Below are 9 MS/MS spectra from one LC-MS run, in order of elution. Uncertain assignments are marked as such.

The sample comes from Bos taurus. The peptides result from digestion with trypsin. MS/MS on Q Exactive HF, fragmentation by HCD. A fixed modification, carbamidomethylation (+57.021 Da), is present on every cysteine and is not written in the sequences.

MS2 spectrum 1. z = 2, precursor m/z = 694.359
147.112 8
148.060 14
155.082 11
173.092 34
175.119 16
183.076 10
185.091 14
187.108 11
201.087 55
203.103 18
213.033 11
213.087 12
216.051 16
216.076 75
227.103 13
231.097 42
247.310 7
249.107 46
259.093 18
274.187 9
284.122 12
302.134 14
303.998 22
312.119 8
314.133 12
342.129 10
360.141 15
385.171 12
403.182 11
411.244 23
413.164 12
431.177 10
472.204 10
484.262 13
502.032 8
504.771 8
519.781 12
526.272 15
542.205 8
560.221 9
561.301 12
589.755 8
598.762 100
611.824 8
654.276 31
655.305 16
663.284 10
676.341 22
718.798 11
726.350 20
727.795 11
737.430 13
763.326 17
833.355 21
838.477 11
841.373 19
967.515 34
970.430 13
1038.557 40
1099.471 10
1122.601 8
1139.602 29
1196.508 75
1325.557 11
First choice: IIRGPAETEATTE (99%)
Formula: C58H98N16O23; Monoisotopic mass: 1386.6991 Da; Protein match: Twinfilin-1 (TWF1, Q56JV6); Neutral mass: 1386.703 Da; Residues the ladder does not order: I1-E7
Annotated peaks: 148.060 [y1] | 231.097 [y2-H2O] | 249.107 [y2] | 284.122 [internal AET-H2O] | 302.134 [internal AET] | 342.129 [internal ETE-H2O] | 360.141 [internal ETE] | 403.182 [y4-H2O] | 431.177 [internal AETE] | 484.262 [b9++] | 519.781 [b10++] | 561.301 [b11-H2O++] | 611.824 [b12-H2O++] | 737.430 [b7] | 833.355 [y8-H2O] | 838.477 [b8] | 967.515 [b9] | 1038.557 [b10] | 1139.602 [b11]

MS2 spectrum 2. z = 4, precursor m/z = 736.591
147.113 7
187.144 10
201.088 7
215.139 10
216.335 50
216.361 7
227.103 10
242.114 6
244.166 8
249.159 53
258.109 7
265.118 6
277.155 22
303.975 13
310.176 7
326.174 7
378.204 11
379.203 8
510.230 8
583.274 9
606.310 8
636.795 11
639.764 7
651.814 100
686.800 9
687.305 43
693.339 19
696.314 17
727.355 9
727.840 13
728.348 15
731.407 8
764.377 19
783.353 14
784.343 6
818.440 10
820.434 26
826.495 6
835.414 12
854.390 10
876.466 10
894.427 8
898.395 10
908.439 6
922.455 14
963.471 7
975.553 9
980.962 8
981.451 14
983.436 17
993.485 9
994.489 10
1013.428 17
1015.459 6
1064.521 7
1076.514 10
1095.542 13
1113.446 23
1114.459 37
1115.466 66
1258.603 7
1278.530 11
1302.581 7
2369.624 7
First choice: EAPVEGEAAEPGSPTAAEGEAASAASSTSSPK (90%)
Formula: C120H191N33O53; Monoisotopic mass: 2942.3265 Da; Protein match: Myristoylated alanine-rich C-kinase substrate (MARCKS, P12624); Neutral mass: 2942.335 Da; Residues the ladder does not order: E1-A2, P3-G6, E7-A8, P11-E20, S27-S30
Annotated peaks: 147.113 [y1] | 201.088 [b2] | 244.166 [y2] | 379.203 [b4-H2O] | 583.274 [b6] | 606.310 [y6] | 693.339 [y7] | 764.377 [y8] | 783.353 [b8] | 835.414 [y9] | 854.390 [b9] | 922.455 [y10] | 980.962 [y22++] | 983.436 [b10] | 993.485 [y11] | 994.489 [y11 iso1] | 1064.521 [y12]

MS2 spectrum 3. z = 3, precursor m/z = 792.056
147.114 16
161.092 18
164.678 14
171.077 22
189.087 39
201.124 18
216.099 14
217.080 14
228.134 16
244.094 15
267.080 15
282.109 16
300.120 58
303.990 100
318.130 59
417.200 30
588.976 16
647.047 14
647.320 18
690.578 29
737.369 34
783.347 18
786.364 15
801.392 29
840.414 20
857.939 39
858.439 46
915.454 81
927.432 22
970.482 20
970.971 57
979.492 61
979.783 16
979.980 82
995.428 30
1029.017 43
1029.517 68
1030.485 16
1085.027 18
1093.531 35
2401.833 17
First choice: TSEVQDLQDEVQRENTNLQK (90%)
Formula: C96H160N30O40; Monoisotopic mass: 2373.1408 Da; Protein match: Epidermal growth factor receptor pathway substrate 15 (EPS15, A0A3Q1NM87); Neutral mass: 2373.146 Da; Residues the ladder does not order: T1-S2, D9-Q19
Annotated peaks: 147.114 [y1] | 161.092 [a2] | 171.077 [b2-H2O] | 189.087 [b2] | 216.099 [internal NT] | 217.080 [internal SE] | 228.134 [internal VQ] | 244.094 [internal QD] | 300.120 [b3-H2O] | 318.130 [b3] | 417.200 [b4] | 737.369 [y12++] | 801.392 [y13++] | 857.939 [y14++] | 858.439 [y14++ iso1] | 915.454 [y15++] | 970.482 [y16-H2O++] | 970.971 [y16-NH3++] | 979.492 [y16++] | 1029.017 [y17++] | 1029.517 [y17++ iso1] | 1085.027 [y18-NH3++] | 1093.531 [y18++]

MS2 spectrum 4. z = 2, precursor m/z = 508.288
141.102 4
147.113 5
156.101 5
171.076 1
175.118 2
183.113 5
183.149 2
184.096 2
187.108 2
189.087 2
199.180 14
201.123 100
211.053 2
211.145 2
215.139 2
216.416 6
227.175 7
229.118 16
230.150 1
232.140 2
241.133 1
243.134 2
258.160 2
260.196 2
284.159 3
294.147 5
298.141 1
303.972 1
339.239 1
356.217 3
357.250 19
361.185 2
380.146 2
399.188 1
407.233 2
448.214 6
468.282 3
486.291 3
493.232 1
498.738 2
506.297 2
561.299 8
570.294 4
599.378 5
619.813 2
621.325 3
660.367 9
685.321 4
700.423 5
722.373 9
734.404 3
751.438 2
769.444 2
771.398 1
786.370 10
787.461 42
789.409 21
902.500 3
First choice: DISTLEPLK (50%); else DLSTIEPLK (50%)
Neutral mass: 1014.561 Da
Annotated peaks, taking the likeliest candidate: 147.113 [y1] | 171.076 [internal ST-H2O] | 183.149 [internal PL-CO] | 189.087 [internal ST] | 201.123 [a2] | 211.145 [internal PL] | 215.139 [internal TL] | 229.118 [b2] | 243.134 [internal LE] | 260.196 [y2] | 298.141 [b3-H2O] | 339.239 [y3-H2O] | 357.250 [y3] | 399.188 [b4-H2O] | 468.282 [y4-H2O] | 486.291 [y4] | 599.378 [y5] | 700.423 [y6] | 769.444 [y7-H2O] | 787.461 [y7]

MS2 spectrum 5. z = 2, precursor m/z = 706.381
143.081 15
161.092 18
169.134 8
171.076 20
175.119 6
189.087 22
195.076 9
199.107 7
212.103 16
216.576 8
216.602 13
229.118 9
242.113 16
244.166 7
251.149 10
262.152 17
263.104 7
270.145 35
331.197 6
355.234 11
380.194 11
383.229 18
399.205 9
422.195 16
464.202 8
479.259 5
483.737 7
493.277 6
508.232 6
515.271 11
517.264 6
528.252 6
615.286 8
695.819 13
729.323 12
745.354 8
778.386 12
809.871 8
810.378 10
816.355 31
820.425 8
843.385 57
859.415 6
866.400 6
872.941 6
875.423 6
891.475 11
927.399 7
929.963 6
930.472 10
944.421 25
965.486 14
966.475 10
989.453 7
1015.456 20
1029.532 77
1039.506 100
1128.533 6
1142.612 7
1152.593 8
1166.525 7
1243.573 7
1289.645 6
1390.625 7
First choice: TPALPSAVNLADSR (90%)
Formula: C60H102N18O21; Monoisotopic mass: 1410.7467 Da; Protein match: Serine/arginine repetitive matrix 2 (SRRM2, A0A3Q1M0D6); Neutral mass: 1410.747 Da; Residues the ladder does not order: T1-P2, P5-D12
Annotated peaks: 175.119 [y1] | 199.107 [b2] | 262.152 [y2] | 270.145 [b3] | 355.234 [a4] | 383.229 [b4] | 515.271 [y10++] | 1029.532 [y10] | 1142.612 [y11]
Another precursor seems to contribute: NPSTVEVFDLAQSNSEHSR, charge 3, m/z 706.34; its peaks: 212.103 [b2] | 528.252 [y4] | 615.286 [y5] | 729.323 [y6] | 816.355 [y7] | 944.421 [y8] | 989.453 [b9] | 1015.456 [y9] | 1128.533 [y10] | 1243.573 [y11] | 1390.625 [y12]

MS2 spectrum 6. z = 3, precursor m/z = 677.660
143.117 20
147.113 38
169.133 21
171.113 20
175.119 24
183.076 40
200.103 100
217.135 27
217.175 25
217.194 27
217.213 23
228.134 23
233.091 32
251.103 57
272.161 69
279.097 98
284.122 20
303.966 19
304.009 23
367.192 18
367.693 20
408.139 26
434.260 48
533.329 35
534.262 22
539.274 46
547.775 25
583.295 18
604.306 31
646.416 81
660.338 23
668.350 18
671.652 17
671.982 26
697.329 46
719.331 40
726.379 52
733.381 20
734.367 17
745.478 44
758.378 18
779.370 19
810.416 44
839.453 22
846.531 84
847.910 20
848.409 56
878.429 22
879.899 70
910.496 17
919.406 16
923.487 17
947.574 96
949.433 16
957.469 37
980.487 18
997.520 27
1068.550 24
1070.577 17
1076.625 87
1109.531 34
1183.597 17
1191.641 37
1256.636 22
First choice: QPLQFHVFDAEDGSTSPR (90%)
Formula: C89H131N25O30; Monoisotopic mass: 2029.9494 Da; Protein match: Copine-6 (CPNE6, Q2KHY1); Neutral mass: 2029.958 Da; Residues the ladder does not order: Q1-F8, G13-P17
Annotated peaks: 175.119 [y1] | 367.192 [b6-H2O++] | 547.775 [b9-H2O++] | 583.295 [b10-H2O++] | 604.306 [y6] | 671.652 [precursor-H2O+++] | 671.982 [precursor-NH3+++] | 719.331 [y7] | 733.381 [b6-H2O] | 734.367 [b6-NH3] | 919.406 [y9] | 980.487 [b8-NH3] | 997.520 [b8] | 1183.597 [b10]

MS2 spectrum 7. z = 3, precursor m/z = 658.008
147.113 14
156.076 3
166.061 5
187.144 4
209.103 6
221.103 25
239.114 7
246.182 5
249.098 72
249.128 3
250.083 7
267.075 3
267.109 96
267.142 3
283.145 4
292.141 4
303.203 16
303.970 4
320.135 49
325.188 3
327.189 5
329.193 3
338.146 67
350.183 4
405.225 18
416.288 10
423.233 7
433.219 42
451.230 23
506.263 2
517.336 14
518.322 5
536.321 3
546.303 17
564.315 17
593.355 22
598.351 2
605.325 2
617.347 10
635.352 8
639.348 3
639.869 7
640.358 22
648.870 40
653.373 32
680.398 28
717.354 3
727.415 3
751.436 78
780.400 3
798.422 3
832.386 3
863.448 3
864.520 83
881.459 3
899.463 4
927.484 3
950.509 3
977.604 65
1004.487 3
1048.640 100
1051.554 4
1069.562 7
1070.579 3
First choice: FDTGSGPAVLTSSVPVQPGR (60%)
Neutral mass: 1971.002 Da
Annotated peaks: 327.189 [y6++] | 329.193 [y3] | 653.373 [y6] | 832.386 [b9]
Another precursor seems to contribute: EHALLAYTLGVK, charge 2, m/z 657.87; its peaks: 147.113 [y1] | 246.182 [y2] | 267.109 [b2] | 303.203 [y3] | 338.146 [b3] | 416.288 [y4] | 451.230 [b4] | 517.336 [y5] | 564.315 [b5] | 635.352 [b6] | 680.398 [y6] | 751.436 [y7] | 864.520 [y8] | 899.463 [b8] | 977.604 [y9] | 1048.640 [y10] | 1069.562 [b10]

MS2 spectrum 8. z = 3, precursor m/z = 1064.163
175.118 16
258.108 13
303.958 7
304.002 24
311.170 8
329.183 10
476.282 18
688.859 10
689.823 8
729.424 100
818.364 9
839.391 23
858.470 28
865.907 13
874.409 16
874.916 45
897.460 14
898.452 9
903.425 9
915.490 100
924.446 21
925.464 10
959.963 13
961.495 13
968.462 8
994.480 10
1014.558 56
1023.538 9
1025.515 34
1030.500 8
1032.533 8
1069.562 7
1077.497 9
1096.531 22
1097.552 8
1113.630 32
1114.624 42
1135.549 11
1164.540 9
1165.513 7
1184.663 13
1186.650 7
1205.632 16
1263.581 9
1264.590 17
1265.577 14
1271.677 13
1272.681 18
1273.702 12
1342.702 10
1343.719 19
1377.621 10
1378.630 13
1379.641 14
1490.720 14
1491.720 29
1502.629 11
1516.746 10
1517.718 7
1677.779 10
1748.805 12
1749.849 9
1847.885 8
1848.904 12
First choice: ESTFGYVHGVSGPVVTACDMAGAAM[Oxidation]YELVR (90%)
Formula: C138H212N36O45S3; Monoisotopic mass: 3189.4569 Da; Protein match: V-type proton ATPase catalytic subunit A (ATP6V1A, P31404); Neutral mass: 3189.467 Da; Residues the ladder does not order: E1-H8, G9-V10, G12-V15, T16-A17, C18-M20, G22-A23, A24-V29
Annotated peaks: 175.118 [y1] | 897.460 [y7] | 1025.515 [y9] | 1077.497 [b10] | 1096.531 [y10] | 1135.549 [y22++] | 1164.540 [b11] | 1502.629 [y13] | 1516.746 [b15]
Another precursor seems to contribute: ILTVEDHYYEGGIGEAVASAVVGEPGVTVTR, charge 3, m/z 1063.55; its peaks: 476.282 [y4] | 729.424 [y7] | 858.470 [y8] | 915.490 [y9] | 1014.558 [y10] | 1113.630 [y11] | 1184.663 [y12] | 1490.720 [b13]

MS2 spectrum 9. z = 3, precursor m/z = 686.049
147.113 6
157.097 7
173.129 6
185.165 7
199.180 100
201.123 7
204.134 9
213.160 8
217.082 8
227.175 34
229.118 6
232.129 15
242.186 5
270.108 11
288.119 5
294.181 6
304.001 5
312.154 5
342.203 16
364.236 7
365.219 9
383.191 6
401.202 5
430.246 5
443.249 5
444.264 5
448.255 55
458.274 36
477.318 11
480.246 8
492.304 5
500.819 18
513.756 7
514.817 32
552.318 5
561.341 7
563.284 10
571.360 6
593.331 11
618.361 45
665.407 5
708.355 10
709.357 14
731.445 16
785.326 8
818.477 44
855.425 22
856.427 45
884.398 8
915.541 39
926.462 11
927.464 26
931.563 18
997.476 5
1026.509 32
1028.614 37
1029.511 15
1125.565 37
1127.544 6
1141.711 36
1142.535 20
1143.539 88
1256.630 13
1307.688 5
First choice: KLPGDVTEGEVISLGLPFGK (99%)
Formula: C94H154N22O29; Monoisotopic mass: 2055.1252 Da; Protein match: Polypyrimidine tract-binding protein 1 (PTBP1, Q8WN55); Neutral mass: 2055.125 Da; Residues the ladder does not order: K1-L2, P3-E10, P17-F18
Annotated peaks: 147.113 [y1] | 204.134 [y2] | 242.186 [b2] | 270.108 [internal PGD] | 288.119 [internal TEG] | 383.191 [internal LPGD] | 430.246 [y4-H2O] | 448.255 [y4] | 513.756 [b10++] | 561.341 [y5] | 593.331 [b6-NH3] | 618.361 [y6] | 731.445 [y7] | 818.477 [y8] | 931.563 [y9] | 1026.509 [b10] | 1307.688 [b13-H2O]
Another precursor seems to contribute: LLDTAFDLDAFK, charge 2, m/z 684.86; its peaks: 227.175 [b2] | 294.181 [y2] | 342.203 [b3] | 365.219 [y3] | 443.249 [b4] | 480.246 [y4] | 708.355 [y6] | 855.425 [y7] | 926.462 [y8] | 1142.535 [y10]